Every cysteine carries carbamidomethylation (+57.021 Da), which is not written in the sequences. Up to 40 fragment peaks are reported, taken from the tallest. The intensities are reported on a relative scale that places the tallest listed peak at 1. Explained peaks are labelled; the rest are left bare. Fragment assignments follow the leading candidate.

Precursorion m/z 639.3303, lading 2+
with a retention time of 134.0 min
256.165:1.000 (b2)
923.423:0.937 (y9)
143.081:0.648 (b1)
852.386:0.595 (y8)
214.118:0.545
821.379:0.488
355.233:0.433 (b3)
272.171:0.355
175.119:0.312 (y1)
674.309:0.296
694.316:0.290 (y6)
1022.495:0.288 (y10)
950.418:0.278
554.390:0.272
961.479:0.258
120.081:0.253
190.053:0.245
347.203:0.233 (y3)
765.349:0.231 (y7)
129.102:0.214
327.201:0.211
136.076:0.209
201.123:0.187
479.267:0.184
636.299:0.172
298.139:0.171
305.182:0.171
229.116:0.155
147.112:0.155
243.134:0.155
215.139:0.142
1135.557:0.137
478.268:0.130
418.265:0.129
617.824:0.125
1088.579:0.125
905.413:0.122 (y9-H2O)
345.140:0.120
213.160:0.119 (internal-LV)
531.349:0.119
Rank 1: (carb)-VLVASATMDTAR (90%)
Mods: carbamylation on the N-terminus | Chemical formula: C52H92N16O19S | Precursor mass error: +1.2 ppm | Neutral mass: 1276.646 Da | Stretches of unproven order: T7-D9, T10-A11

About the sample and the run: Sample organism: Homo sapiens. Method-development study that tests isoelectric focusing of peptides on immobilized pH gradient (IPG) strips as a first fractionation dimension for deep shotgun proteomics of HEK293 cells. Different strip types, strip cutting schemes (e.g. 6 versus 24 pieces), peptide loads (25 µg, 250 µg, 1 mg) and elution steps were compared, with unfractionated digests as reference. Experimental condition: run type: fraction series; strain: HEK293; material: cells; dose: 250 µg peptide; fraction: 01. Digest: trypsin. MS/MS fragmentation: HCD.